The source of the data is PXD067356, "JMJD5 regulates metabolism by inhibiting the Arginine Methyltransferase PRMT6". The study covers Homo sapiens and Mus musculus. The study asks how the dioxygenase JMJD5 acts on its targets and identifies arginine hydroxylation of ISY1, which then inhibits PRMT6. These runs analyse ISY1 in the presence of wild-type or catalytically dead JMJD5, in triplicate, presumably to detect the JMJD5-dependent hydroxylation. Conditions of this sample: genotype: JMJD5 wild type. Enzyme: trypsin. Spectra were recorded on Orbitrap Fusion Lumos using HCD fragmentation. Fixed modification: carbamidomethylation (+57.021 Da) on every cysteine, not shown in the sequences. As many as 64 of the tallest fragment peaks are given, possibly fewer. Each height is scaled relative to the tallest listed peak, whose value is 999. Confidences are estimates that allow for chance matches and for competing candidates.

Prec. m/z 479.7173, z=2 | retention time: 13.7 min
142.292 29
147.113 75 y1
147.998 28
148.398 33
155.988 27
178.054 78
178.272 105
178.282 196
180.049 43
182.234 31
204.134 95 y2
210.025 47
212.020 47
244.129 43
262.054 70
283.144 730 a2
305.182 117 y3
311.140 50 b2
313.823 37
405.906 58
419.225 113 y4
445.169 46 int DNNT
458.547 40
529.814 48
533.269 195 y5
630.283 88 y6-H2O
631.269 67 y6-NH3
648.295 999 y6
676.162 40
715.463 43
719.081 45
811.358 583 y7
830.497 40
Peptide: FYDNNTGK
Confidence: 0.99
Could also be: none close
Modifications: none; Elemental formula: C42H59N11O15; Calculated mass: 957.4192 Da; Error: +0.9 ppm; Bonds covered: 7 of 7; Observed mass: 957.420 Da